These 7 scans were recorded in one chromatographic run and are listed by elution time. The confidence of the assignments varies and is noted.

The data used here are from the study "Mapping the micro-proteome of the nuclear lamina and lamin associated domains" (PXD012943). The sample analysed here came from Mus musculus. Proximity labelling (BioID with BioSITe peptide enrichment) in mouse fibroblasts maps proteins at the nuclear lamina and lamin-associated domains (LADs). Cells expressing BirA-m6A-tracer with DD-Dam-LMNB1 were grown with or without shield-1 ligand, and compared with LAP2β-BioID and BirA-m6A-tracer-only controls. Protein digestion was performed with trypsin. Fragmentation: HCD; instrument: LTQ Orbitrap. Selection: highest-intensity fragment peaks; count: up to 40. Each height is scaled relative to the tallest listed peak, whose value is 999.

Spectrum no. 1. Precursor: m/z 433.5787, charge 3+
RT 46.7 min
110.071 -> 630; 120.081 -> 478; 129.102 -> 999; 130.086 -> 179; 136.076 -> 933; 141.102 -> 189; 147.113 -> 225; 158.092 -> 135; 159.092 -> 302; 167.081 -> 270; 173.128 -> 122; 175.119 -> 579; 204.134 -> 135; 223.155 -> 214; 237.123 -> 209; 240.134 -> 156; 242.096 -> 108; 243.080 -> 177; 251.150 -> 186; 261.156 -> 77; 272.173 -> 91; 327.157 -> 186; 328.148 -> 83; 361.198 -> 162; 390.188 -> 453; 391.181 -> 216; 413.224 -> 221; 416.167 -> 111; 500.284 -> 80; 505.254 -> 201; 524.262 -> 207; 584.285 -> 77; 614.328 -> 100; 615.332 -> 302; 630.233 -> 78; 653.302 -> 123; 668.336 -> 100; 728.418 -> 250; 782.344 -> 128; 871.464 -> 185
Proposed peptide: IWKLERGPDGK (prob. 90%)
Mods: none; Formula: C59H95N17O16; Calculated mass: 1297.7143 Da; Observed mass: 1297.714 Da
Matched peaks:
129.102  y1-H2O
130.086  y1-NH3
147.113  y1
159.092  W immonium
204.134  y2
237.123  y5 2+
272.173  a2
500.284  y9 2+
871.464  y8

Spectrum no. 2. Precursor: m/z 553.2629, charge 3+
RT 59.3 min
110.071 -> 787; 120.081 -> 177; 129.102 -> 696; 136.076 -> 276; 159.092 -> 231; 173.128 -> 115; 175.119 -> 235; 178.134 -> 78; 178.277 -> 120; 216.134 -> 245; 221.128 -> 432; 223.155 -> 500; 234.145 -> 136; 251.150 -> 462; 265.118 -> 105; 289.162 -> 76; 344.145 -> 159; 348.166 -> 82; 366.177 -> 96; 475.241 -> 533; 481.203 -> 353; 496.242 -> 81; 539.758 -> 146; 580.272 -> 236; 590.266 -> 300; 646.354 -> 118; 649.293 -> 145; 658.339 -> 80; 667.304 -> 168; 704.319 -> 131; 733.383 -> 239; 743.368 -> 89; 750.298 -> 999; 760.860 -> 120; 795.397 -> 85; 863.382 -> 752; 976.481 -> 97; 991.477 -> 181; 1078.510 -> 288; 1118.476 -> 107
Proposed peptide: HLDDVSKLC(cam)DWNR (prob. 99%)
Mods: carbamidomethylation on C9; Formula: C70H108N22O23S; Calculated mass: 1656.7678 Da; Observed mass: 1656.767 Da
Matched peaks:
110.071  H immonium
159.092  W immonium
175.119  y1
216.134  internal SK
223.155  a2
251.150  b2
289.162  y2
344.145  internal LDD
348.166  b3-H2O
366.177  b3
475.241  y3
481.203  b4
496.242  y7 2+
539.758  y8 2+
580.272  b5
590.266  y4
649.293  b6-H2O
667.304  b6
704.319  y11 2+
750.298  y5
760.860  y12 2+
795.397  b7
863.382  y6
991.477  y7
1078.510  y8

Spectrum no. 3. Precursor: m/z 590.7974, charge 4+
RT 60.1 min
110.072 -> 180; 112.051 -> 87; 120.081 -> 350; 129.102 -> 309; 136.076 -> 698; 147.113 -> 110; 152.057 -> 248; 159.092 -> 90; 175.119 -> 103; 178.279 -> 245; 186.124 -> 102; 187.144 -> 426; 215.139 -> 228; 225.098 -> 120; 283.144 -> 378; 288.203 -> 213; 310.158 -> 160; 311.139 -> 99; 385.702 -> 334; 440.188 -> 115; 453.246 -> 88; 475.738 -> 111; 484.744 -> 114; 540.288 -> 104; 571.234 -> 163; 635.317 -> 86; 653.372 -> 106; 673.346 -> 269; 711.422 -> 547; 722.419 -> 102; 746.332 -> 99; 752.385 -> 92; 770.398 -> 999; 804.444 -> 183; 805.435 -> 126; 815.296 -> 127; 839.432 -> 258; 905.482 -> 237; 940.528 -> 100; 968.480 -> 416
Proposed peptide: YFLNKEGDFNNLTSAAYHKK (prob. 60%) or other (prob. 40%)
Observed mass: 2359.160 Da
Matched peaks:
110.072  H immonium
120.081  F immonium
129.102  y1-H2O
136.076  Y immonium
147.113  y1
283.144  a2
311.139  b2
453.246  y8 2+
804.444  y7
905.482  y8

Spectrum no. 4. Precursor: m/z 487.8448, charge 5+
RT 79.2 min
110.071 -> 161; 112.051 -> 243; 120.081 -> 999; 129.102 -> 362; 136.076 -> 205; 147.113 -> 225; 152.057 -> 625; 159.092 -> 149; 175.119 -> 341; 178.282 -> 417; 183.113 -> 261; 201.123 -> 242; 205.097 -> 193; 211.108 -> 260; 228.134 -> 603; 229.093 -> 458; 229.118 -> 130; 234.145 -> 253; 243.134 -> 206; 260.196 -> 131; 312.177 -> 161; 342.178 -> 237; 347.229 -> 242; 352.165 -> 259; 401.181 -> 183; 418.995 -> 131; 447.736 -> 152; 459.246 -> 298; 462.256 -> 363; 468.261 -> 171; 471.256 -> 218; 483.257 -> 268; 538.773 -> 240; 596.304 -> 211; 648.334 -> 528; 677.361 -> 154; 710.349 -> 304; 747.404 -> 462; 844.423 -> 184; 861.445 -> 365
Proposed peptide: FGFIGFKSEEEAQAALNHFHR (prob. 90%)
Mods: none; Formula: C112H159N31O31; Calculated mass: 2434.1818 Da; Observed mass: 2434.188 Da
Matched peaks:
110.071  H immonium
120.081  F immonium
175.119  y1
205.097  b2
312.177  y2
342.178  internal AQAA
352.165  b3
447.736  y7 2+
459.246  y3
483.257  y8 2+
538.773  y9-NH3 2+
596.304  y4
710.349  y5
Likely co-fragmented peptide: LNVWDLSK, charge 2, m/z 487.77; its peaks: y1 147.113, b2 228.134, y2 234.145, y3 347.229, y4 462.256, y5 648.334, y6 747.404, y7 861.445

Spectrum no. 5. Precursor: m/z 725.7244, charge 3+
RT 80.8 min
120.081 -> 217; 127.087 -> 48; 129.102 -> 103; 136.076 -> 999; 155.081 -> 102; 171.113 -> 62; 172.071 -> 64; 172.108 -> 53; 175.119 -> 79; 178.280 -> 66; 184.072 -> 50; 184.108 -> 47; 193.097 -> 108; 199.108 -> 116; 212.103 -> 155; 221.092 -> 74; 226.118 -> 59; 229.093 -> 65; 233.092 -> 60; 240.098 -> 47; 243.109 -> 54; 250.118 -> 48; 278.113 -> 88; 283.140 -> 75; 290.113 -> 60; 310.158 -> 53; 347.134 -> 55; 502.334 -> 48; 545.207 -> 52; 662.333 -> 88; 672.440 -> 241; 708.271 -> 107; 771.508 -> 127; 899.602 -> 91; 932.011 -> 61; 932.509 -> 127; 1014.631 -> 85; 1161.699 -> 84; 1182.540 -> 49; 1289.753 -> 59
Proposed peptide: TPNPANQYQFDKVGILTLR (prob. 99%)
Mods: none; Formula: C98H155N27O29; Calculated mass: 2174.1484 Da; Observed mass: 2174.151 Da
Matched peaks:
120.081  F immonium
136.076  Y immonium
171.113  a2
175.119  y1
184.108  internal PN-CO
199.108  b2
212.103  internal PN
243.109  internal NQ
283.140  internal NPA
502.334  y4
672.440  y6
771.508  y7
899.602  y8
932.011  y16 2+
932.509  y16 2+ iso1
1014.631  y9
1161.699  y10
1289.753  y11

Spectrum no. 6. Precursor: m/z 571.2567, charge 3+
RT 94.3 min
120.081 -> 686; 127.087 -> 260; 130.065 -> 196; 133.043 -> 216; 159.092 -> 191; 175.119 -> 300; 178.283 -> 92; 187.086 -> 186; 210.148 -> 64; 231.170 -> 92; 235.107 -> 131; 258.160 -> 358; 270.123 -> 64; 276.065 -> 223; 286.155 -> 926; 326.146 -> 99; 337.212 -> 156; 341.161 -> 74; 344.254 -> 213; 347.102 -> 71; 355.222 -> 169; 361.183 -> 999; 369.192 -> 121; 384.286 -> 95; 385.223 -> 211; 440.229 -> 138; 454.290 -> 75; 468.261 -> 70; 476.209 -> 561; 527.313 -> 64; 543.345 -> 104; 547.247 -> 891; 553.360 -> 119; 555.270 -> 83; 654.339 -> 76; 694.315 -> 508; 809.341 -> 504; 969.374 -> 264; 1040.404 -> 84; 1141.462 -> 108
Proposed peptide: VWVWTAC(cam)DFADGER (prob. 99%)
Mods: carbamidomethylation on C7; Formula: C77H106N20O23S; Calculated mass: 1710.7460 Da; Observed mass: 1710.748 Da
Matched peaks:
120.081  F immonium
133.043  C(cam) immonium
159.092  W immonium
175.119  y1
258.160  a2
276.065  internal C(cam)D
286.155  b2
347.102  internal AC(cam)D
361.183  y3
385.223  b3
476.209  y4
547.247  y5
654.339  b5-H2O
694.315  y6
809.341  y7
969.374  y8
1040.404  y9
1141.462  y10

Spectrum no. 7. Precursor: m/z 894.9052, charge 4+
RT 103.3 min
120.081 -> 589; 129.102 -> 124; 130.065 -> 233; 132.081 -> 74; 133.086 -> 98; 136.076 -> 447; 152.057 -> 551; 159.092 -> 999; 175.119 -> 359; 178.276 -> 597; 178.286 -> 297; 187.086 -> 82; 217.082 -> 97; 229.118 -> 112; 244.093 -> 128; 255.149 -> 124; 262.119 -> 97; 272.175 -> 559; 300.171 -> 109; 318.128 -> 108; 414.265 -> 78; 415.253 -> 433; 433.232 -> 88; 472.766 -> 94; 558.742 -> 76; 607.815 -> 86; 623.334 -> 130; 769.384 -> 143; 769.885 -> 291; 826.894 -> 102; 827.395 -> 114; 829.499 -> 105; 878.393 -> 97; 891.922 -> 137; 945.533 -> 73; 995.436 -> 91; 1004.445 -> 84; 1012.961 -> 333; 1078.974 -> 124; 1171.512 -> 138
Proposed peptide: WILDTDTFNEWMNEEDYEVSDDKSPVSRR (prob. 90%)
Mods: none; Formula: C155H226N40O56S; Calculated mass: 3575.5787 Da; Observed mass: 3575.592 Da
Matched peaks:
120.081  F immonium
136.076  Y immonium
159.092  W immonium
175.119  y1
217.082  internal DT
229.118  internal LD
244.093  internal NE
262.119  internal FN
272.175  a2
300.171  b2
318.128  internal WM
415.253  y7 2+
472.766  y8 2+
623.334  y11 2+
769.384  y13 2+
826.894  y14 2+
827.395  b7-H2O
829.499  y7
1004.445  y17-NH3 2+
1012.961  y17 2+
1171.512  y19 2+